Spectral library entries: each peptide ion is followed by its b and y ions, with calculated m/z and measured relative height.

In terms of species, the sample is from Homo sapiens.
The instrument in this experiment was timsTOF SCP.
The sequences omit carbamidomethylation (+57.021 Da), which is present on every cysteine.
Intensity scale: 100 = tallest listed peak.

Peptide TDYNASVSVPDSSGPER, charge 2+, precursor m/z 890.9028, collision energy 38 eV
565.225 : 100.0 [b(5)]
844.380 : 99.5 [y(8)]
304.162 : 52.1 [y(2)]
380.145 : 51.7 [b(3)]
458.236 : 51.2 [y(4)]
632.300 : 43.5 [y(6)]
943.448 : 42.6 [y(9)]
937.426 : 37.3 [b(9)]
1129.548 : 36.8 [y(11)]
1287.618 : 36.8 [y(13)]
494.188 : 34.4 [b(4)]
751.326 : 34.4 [b(7)]
545.268 : 32.5 [y(5)]
401.214 : 32.1 [y(3)]
652.257 : 32.1 [b(6)]
1216.580 : 32.1 [y(12)]
1030.480 : 31.1 [y(10)]
838.358 : 20.6 [b(8)]

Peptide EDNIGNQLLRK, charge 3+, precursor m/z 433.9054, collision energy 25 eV
416.298 : 100.0 [y(3)]
303.214 : 75.9 [y(2)]
414.756 : 65.4 [y(7)^2]
657.441 : 65.4 [y(5)]
828.505 : 49.6 [y(7)]
529.382 : 36.8 [y(4)]

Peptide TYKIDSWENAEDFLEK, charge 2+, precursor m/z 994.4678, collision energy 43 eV
393.213 : 100.0 [b(3)]
536.308 : 74.0 [y(4)]
851.415 : 74.0 [y(7)]
651.335 : 63.0 [y(5)]
621.324 : 62.2 [b(5)]
965.457 : 60.6 [y(8)]
894.436 : 55.1 [b(7)]
506.297 : 47.2 [b(4)]
708.356 : 40.2 [b(6)]
1094.500 : 34.6 [y(9)]
780.377 : 17.3 [y(6)]

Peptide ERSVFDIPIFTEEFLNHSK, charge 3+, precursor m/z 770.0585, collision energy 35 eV
602.822 : 100.0 [b(10)^2]
731.372 : 82.7 [y(12)^2]
626.304 : 72.9 [y(10)^2]
485.247 : 59.4 [y(4)]
1057.568 : 56.4 [b(9)]
734.347 : 45.9 [b(6)]
847.431 : 27.8 [b(7)]

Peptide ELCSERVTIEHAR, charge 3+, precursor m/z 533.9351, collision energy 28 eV
679.336 : 100.0 [y(11)^2]
975.456 : 55.6 [b(8)]
599.320 : 47.1 [y(10)^2]
775.340 : 46.2 [b(6)]
512.258 : 42.6 [y(4)]
555.804 : 39.9 [y(9)^2]
625.342 : 38.6 [y(5)]
735.878 : 29.2 [y(12)^2]
726.389 : 27.3 [y(6)]
403.165 : 25.1 [b(3)]
825.458 : 23.8 [y(7)]
609.295 : 23.3 [b(10)^2]
383.215 : 12.6 [y(3)]
243.134 : 12.1 [b(2)]
491.283 : 9.9 [y(8)^2]

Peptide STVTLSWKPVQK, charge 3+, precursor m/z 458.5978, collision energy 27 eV
471.293 : 100.0 [y(4)]
543.819 : 63.9 [y(9)^2]
436.753 : 61.3 [y(7)^2]
593.353 : 60.8 [y(10)^2]
493.295 : 55.7 [y(8)^2]
785.467 : 54.6 [y(6)]
872.499 : 52.1 [y(7)]
374.240 : 50.5 [y(3)]
599.388 : 39.7 [y(5)]
389.203 : 35.6 [b(4)]
985.583 : 29.9 [y(8)]

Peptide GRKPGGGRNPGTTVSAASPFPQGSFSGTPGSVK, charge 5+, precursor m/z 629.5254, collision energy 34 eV
489.273 : 100.0 [b(10)^2]
618.831 : 100.0 [b(13)^2]
517.784 : 92.7 [b(11)^2]
826.435 : 88.7 [b(18)^2]
782.919 : 82.8 [b(17)^2]
711.882 : 76.2 [b(15)^2]
747.400 : 66.9 [b(16)^2]
610.342 : 65.6 [b(7)]
624.815 : 64.9 [y(13)^2]
487.287 : 62.9 [y(5)]
496.299 : 60.9 [b(5)]
746.875 : 58.3 [y(15)^2]
668.366 : 56.3 [b(14)^2]
879.457 : 53.7 [y(9)]
1151.569 : 52.3 [y(12)]
1023.511 : 50.3 [y(11)]
333.213 : 48.3 [y(3)]
342.225 : 46.4 [b(3)]
966.489 : 26.5 [y(10)]
1248.622 : 25.2 [y(13)]
645.357 : 24.5 [y(7)]

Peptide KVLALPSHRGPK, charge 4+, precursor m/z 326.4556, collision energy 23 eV
412.292 : 100.0 [b(4)]
446.262 : 85.1 [y(8)^2]
778.432 : 72.8 [y(7)]
681.379 : 59.7 [y(6)]
301.187 : 46.5 [y(3)]

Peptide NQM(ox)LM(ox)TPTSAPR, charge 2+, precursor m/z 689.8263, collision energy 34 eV
628.341 : 100.0 [y(6)]
390.144 : 87.4 [b(3)]
343.209 : 79.5 [y(3)]
430.241 : 57.6 [y(4)]
503.228 : 55.6 [b(4)]
1036.444 : 46.4 [b(9)]
876.424 : 44.4 [y(8)]
531.289 : 43.0 [y(5)]
1107.481 : 40.4 [b(10)]
751.311 : 39.7 [b(6)]
729.389 : 39.1 [y(7)]
1136.544 : 37.1 [y(10)]
989.508 : 35.8 [y(9)]
272.172 : 25.8 [y(2)]
650.264 : 23.8 [b(5)]

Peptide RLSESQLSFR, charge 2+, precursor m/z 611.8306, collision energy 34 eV
486.267 : 100.0 [b(4)]
737.394 : 72.4 [y(6)]
701.358 : 68.7 [b(6)]
814.442 : 62.7 [b(7)]
522.303 : 62.0 [y(4)]
1048.542 : 56.7 [b(9)]
409.219 : 56.0 [y(3)]
357.224 : 49.2 [b(3)]
1066.553 : 49.2 [y(9)]
322.187 : 48.5 [y(2)]
866.437 : 40.3 [y(7)]
901.474 : 33.6 [b(8)]
953.469 : 20.9 [y(8)]